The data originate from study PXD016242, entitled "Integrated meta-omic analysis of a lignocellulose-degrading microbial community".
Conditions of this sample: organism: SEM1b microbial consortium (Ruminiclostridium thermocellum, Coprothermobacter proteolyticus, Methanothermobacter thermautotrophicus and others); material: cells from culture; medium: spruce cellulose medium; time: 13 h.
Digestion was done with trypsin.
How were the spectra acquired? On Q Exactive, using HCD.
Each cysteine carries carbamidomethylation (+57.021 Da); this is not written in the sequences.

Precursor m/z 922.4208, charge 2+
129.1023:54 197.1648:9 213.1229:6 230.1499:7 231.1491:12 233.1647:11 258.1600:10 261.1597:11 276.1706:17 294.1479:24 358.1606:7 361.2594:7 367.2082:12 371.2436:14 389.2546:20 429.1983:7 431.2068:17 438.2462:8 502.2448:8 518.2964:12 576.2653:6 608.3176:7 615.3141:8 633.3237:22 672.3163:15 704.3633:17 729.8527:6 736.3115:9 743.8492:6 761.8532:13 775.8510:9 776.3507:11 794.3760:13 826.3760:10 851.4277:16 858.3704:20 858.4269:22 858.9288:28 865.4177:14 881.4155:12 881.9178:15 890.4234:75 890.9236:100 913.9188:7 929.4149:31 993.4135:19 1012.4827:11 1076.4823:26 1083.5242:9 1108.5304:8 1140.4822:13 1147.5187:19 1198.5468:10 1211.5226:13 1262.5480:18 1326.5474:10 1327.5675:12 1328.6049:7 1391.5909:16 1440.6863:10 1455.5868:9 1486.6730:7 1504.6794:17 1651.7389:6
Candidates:
  KFLEDAFAGESM[Oxidation]AHM[Oxidation]K - very high
Modified residues: oxidation on M12 and oxidation on M15; Elemental formula: C80H122N20O26S2; Calculated monoisotopic mass: 1842.8281 Da; Share of listed intensity explained: 74%; Cleavages seen: 11 of 15; From protein: Chain A, Rubrerythrin From Pyrococcus Furiosus (COPRO5265_0476, B5Y7T8); Location: 7-22; Species: Coprothermobacter proteolyticus
Ions assigned: y2 294.15, y3 431.21, y4 502.24, y6 736.31, y9 993.41, y10 1140.48, y11 1211.52, y12 1326.55, y13 1455.59, y15 2+ 858.37, b2 276.17, b3 389.25, b4 518.30, b5 633.32, b6 704.36, b7 851.43, b10 1108.53, b14 2+ 775.85, y1-H2O 129.10, y2-CH4SO 230.15, y3-CH4SO 367.21, y4-CH4SO 438.25, y6-CH4SO 672.32, y9-CH4SO 929.41, y10-CH4SO 1076.48, y11-CH4SO 1147.52, y12-CH4SO 1262.55, y13-CH4SO 1391.59, y14-CH4SO 1504.68, y15-CH4SO 1651.74, y15-CH4SO 2+ 826.38, b2-H2O 258.16, b3-H2O 371.24, b5-H2O 615.31, a3 361.26, precursor-CH4SO 2+ 890.42, LED internal 358.16, LEDA internal 429.20, b14 2+ M+1 776.35, precursor-CH4SO 2+ M+1 890.92